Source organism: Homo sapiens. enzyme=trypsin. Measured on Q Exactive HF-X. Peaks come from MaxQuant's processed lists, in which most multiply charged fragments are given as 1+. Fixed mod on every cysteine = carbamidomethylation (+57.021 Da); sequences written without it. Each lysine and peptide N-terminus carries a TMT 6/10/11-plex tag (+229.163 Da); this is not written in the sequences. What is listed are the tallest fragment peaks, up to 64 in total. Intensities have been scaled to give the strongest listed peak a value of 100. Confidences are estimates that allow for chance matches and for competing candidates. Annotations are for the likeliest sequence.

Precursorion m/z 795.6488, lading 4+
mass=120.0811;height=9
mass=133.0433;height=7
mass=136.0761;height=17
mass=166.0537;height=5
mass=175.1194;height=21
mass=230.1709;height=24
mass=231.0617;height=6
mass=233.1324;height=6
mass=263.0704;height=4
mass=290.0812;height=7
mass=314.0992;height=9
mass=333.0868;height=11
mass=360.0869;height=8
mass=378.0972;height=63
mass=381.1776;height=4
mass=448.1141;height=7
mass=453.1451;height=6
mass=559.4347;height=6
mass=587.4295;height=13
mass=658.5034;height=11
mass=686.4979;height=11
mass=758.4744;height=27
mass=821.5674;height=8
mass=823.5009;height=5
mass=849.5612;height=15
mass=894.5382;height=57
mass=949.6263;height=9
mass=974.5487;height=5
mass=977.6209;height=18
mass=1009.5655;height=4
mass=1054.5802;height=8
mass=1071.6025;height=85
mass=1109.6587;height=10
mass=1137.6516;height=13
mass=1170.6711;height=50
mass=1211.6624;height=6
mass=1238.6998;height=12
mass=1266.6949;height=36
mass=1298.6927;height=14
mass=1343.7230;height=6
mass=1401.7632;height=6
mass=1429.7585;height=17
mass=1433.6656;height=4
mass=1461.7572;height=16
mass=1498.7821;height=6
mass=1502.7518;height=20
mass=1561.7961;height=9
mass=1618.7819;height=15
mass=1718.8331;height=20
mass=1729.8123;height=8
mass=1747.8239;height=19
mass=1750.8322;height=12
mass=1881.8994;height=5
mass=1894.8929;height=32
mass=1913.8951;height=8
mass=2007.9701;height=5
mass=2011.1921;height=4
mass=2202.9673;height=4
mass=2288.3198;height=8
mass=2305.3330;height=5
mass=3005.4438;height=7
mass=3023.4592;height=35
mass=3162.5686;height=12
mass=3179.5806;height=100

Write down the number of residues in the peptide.
The peptide is 20 residues long.

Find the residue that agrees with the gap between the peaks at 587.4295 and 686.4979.
The peaks are 99.0684 apart, matching valine (V) with residue mass 99.0684.

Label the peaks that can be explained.
175.1194 is y1+ +R | 823.5009 is y5+ | 894.5382 is y6+ +A | 1009.5655 is y7+ +D | 1211.6624 is y9+ +TT | 1298.6927 is y10+ +S | 1461.7572 is y11+ +Y | 1750.8322 is y13+ +CE | 1913.8951 is y14+ +Y | 2202.9673 is y16+ +CE | 587.4295 is b1+ +K | 686.4979 is b2+ +V | 849.5612 is b3+ +Y | 977.6209 is b4+ +Q | 1137.6516 is b5+ +C | 1266.6949 is b6+ +E | 1429.7585 is b7+ +Y | 1718.8331 is b9+ +CE | 1881.8994 is b10+ +Y | 559.4347 is a1+ | 658.5034 is a2+ | 821.5674 is a3+ | 949.6263 is a4+ | 1109.6587 is a5+ | 1238.6998 is a6+ | 1401.7632 is a7+ | 3179.5806 is prec+ | 453.1451 is int(CEY) | 120.0811 is imm F | 133.0433 is imm C(cam) | 136.0761 is imm Y | 230.1709 is whole tag

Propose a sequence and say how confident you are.
1. KVYQCEYCEYSTTDASGFKR | 99%

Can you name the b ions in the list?
b1, b2, b3, b4, b5, b6, b7, b9 and b10.

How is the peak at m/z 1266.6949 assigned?
Identity of m/z 1266.6949: b6+ - the first 6 residues (KVYQCE), charge 1+.

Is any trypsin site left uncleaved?
Missed cleavages: 2; C-terminal to K1 and K19.

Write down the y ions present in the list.
y1, y5, y6, y7, y9, y10, y11, y13, y14 and y16.